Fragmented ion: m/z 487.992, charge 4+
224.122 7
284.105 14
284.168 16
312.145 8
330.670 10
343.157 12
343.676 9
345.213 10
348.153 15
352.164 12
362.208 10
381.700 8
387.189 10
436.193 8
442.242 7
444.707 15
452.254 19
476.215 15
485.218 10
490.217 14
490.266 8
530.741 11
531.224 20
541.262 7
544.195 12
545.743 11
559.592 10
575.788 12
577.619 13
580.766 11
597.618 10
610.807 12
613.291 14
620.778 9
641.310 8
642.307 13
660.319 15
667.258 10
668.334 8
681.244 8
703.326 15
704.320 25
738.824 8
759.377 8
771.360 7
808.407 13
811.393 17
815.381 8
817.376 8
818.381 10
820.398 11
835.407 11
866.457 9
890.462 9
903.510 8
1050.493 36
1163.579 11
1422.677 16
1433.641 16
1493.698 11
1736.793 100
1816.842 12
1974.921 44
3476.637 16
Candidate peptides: {"IVDQANRPHC(+57.02)VPDYHK": "55%"}
Precursor neutral mass: 1947.939 Da
Marked peaks:
284.168 y2
224.122 y3²⁺
1422.677 y11
1493.698 y12
811.393 y13²⁺
541.262 y13³⁺
1736.793 y14
641.310 y5-H2O
703.326 y11-NH3²⁺

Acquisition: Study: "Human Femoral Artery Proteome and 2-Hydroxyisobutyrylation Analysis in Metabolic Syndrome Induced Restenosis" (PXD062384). Sampled organism(s): Homo sapiens. Digested with trypsin. These spectra were measured on timsTOF Pro. Fragment m/z values are singly charged equivalents where a charge could be assigned, and as recorded otherwise.